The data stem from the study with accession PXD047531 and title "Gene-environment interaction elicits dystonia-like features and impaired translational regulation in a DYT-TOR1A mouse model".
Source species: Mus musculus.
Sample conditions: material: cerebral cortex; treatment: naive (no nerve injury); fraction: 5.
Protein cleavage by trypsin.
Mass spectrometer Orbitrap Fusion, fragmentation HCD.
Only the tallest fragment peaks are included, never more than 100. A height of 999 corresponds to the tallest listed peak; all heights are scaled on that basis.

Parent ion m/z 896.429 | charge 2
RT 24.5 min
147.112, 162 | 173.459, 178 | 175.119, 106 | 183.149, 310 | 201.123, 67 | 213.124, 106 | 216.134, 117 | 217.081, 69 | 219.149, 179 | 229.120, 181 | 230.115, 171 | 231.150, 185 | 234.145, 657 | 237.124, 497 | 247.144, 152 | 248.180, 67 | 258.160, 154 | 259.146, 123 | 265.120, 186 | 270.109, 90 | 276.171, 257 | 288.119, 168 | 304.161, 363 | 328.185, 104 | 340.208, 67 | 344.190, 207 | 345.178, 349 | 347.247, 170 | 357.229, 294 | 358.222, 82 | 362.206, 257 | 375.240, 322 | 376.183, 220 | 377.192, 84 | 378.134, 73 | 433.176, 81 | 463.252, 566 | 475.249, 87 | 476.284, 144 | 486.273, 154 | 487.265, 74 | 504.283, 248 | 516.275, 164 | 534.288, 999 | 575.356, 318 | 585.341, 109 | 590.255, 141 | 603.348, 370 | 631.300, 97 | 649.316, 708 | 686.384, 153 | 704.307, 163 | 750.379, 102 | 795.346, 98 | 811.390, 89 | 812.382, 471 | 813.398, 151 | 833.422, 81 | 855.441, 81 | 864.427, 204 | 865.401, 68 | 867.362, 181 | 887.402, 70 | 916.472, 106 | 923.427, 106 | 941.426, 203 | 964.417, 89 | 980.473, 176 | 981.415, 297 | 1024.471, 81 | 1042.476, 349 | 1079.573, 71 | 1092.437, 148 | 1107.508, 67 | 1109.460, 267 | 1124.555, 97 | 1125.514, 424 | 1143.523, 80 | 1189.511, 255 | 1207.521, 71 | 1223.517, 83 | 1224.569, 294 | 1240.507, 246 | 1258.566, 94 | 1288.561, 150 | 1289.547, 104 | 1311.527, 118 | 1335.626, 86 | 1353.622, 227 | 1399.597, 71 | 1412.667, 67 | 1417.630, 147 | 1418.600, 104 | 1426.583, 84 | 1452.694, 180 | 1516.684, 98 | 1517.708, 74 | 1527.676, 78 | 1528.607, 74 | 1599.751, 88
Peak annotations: 147.112 = y1+ +K; 234.145 = y2+ +S; 362.206 = y3+ +Q; 463.252 = y4+ +T; 534.288 = y5+ +A; 649.316 = y6+ +N(deam); 812.382 = y7+ +Y; 941.426 = y8+ +E; 1042.476 = y9+ +T; 1189.511 = y10+ +M(ox); 1288.561 = y11+ +V; 1417.630 = y12+ +E; 1516.684 = y13+ +V; 276.171 = b2+ +KF; 375.240 = b3+ +V; 504.283 = b4+ +E; 603.348 = b5+ +V; 750.379 = b6+ +M(ox); 980.473 = b8+ +TE; 1143.523 = b9+ +Y; 1258.566 = b10+ +N(deam); 216.134 = y2-H2O+; 344.190 = y3-H2O+; 345.178 = y3-NH3+; 516.275 = y5-H2O+; 631.300 = y6-H2O+; 795.346 = y7-NH3+; 923.427 = y8-H2O+; 1024.471 = y9-H2O+; 1224.569 = y11-CH4SO+; 1353.622 = y12-CH4SO+; 1399.597 = y12-H2O+; 1452.694 = y13-CH4SO+; 1599.751 = y14-CH4SO+; 258.160 = b2-H2O+; 259.146 = b2-NH3+; 357.229 = b3-H2O+; 486.273 = b4-H2O+; 487.265 = b4-NH3+; 585.341 = b5-H2O+; 686.384 = b6-CH4SO+; 833.422 = b7-H2O+; 1125.514 = b9-H2O+; 1412.667 = b12-H2O+; 248.180 = a2+; 347.247 = a3+; 575.356 = a5+; 864.427 = p-CH4SO++; 201.123 = int(VE-CO); 219.149 = int(FV-CO); 229.120 = int(VE); 230.115 = int(TQ); 247.144 = int(FV); 270.109 = int(N(deam)AT-H2O); 288.119 = int(N(deam)AT); 328.185 = int(VEV); 378.134 = int(M(ox)TE)
Candidate: KFVEVM(ox)TEYN(deam)ATQSK, probability 0.99
PTMs: oxidation on M6 and deamidation on N10
Calculated monoisotopic mass: 1790.8397 Da
Share of listed intensity explained: 67%
Backbone bonds with an ion: 13 of 14
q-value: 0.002
Protein match: Syntaxin-1B (Stx1b, P61264)
Species: Mus musculus
Precursor neutral mass: 1790.843 Da
Residues the ladder does not order: K1-F2